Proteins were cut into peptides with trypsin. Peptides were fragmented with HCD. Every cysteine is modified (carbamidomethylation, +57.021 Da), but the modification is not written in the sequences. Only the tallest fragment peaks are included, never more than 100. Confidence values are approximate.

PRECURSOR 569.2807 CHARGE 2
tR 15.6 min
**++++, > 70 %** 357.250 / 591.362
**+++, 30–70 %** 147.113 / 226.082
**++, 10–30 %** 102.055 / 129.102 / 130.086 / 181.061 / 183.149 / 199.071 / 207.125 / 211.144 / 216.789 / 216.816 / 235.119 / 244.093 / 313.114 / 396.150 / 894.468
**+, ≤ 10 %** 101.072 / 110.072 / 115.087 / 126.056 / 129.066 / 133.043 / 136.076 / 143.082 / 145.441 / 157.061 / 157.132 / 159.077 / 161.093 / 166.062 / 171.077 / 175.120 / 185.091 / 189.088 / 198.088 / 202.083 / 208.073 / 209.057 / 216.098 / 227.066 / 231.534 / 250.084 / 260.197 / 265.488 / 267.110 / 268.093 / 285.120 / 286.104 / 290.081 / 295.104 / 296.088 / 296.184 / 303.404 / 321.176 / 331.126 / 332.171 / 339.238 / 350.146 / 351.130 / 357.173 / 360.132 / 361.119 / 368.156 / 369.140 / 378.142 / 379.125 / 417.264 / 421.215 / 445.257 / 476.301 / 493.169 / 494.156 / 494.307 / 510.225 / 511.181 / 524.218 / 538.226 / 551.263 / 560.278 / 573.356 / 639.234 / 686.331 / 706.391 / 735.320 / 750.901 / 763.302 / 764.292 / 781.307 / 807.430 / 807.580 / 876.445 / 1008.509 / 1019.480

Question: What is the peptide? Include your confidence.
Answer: ENSTDPHPIK
Posterior probability: 99%

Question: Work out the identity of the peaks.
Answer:
147.113,y1
260.197,y2
357.250,y3
494.307,y4
591.362,y5
296.184,y5^2
706.391,y6
807.430,y7
894.468,y8
1008.509,y9
244.093,b2
331.126,b3
781.307,b7
129.102,y1-H2O
130.086,y1-NH3
339.238,y3-H2O
476.301,y4-H2O
226.082,b2-H2O
227.066,b2-NH3
313.114,b3-H2O
763.302,b7-H2O
764.292,b7-NH3
102.055,a1
216.098,a2
560.278,precursor-H2O^2
161.093,internal ST-CO
171.077,internal ST-H2O
183.149,internal PI-CO
189.088,internal ST
202.083,internal NS
207.125,internal PH-CO
211.144,internal PI
235.119,internal PH
332.171,internal PHP
350.146,internal DPH
445.257,internal PHPI
110.072,immonium H

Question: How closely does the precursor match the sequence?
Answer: With a calculated m/z of 569.2804, the error comes to +0.6 ppm.

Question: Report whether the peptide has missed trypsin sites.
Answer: The peptide contains none.